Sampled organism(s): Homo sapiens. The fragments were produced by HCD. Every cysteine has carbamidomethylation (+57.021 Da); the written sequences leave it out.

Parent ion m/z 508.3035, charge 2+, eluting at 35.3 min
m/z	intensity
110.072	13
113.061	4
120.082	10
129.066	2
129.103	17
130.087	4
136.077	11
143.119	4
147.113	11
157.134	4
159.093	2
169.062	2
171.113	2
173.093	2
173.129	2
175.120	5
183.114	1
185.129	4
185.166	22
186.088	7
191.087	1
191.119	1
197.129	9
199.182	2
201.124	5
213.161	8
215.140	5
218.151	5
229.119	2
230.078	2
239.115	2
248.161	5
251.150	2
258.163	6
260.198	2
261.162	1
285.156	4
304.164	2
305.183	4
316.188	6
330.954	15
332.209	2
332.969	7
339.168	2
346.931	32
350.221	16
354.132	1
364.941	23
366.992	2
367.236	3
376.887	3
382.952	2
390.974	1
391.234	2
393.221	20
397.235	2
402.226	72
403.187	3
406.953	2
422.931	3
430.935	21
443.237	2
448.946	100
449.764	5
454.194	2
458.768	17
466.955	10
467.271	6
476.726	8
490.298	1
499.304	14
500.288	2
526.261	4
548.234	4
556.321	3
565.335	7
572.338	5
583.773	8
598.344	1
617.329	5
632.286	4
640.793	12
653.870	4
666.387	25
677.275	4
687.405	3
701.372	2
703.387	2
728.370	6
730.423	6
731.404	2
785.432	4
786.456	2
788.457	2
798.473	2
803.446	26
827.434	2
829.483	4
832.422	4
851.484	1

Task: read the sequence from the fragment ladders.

For precursor m/z 508.3035 and charge 2+: neutral mass 1014.592 Da.

The y series goes from the C-terminus, and its starting value is water plus a proton (19.018):
y1 147.113: +128.095 = K
y2 218.151: +71.038 = A
y3 305.183: +87.032 = S
y5 565.335: +260.152 = a gap, perhaps F + L/I
y6 666.387: +101.052 = T
y7 803.446: +137.059 = H
From the last y ion to the whole peptide (MH+): 212.15 = a gap, perhaps L/I + V

Stepping through the b ions from the N-terminus, beginning from a proton (1.007):
b2 213.161: +212.154 = a gap, perhaps L/I + V
b3 350.221: +137.060 = H
b5 598.344: +248.123 = a gap, perhaps F + T

From b 598.344, y 565.335 and the neutral mass: 147.07 = F
From b 598.344, y 305.183 and the neutral mass: 113.08 = L/I

Combined: {212.154}HTFLSAK. These steps give only the mass of each gap. L stands for leucine or isoleucine, which have the same mass.

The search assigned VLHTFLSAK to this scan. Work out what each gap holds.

VL weighs 212.152, for the gap of 212.154.
The peptide's calculated mass is 1014.586 Da.

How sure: 0.99
Marked peaks: 402.23 y7^2 | 803.45 y7 | 666.39 y6 | 185.17 a2 | 393.22 y7-H2O^2 | 129.10 y1-H2O | 458.77 y8^2 | 350.22 b3 | 110.07 immonium H | 147.11 y1 | 120.08 immonium F | 213.16 b2 | 565.34 y5 | 449.76 y8-H2O^2 | 218.15 y2 | 201.12 y2-NH3 | 130.09 y1-NH3 | 785.43 y7-H2O | 305.18 y3 | 332.21 b3-H2O | 851.48 b8-H2O | 598.34 b5